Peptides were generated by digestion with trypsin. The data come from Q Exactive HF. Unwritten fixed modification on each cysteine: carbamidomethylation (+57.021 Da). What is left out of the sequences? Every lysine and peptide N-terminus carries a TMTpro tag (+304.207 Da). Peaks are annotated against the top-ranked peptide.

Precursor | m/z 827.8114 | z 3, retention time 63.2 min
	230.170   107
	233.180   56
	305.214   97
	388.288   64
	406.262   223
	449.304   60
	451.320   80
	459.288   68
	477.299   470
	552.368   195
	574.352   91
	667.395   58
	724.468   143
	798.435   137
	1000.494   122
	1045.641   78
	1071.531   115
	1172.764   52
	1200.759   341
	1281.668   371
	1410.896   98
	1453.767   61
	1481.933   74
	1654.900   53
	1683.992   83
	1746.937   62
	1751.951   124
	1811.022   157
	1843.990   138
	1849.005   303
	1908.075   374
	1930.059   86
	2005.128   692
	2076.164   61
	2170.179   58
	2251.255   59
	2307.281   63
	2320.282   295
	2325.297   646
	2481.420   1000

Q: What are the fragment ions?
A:
- 451.320: y1
- 552.368: y2
- 667.395: y3
- 798.435: y4
- 1000.494: y6
- 1071.531: y7
- 1281.668: y9
- 1811.022: y11
- 1908.075: y12
- 2005.128: y13
- 2076.164: y14
- 406.262: b1
- 477.299: b2
- 574.352: b3
- 1200.759: b6
- 1410.896: b8
- 1481.933: b9
- 1683.992: b11
- 1930.059: b13
- 459.288: b2-H2O
- 449.304: a2
- 1172.764: a6
- 2481.420: precursor
- 724.468: internal-PPPK
- 305.214: cleaved tag

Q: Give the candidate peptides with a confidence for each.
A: TAPPPKPLASDMDTK (prob. 0.99)

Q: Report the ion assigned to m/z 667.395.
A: Assignment for m/z 667.395: y3, i.e. the last 3 residues (DTK), charge 1+.

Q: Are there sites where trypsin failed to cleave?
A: No missed cleavages.

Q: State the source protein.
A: RIMS binding protein 2 (Rimbp2, D4A2L1), residues 616 to 630.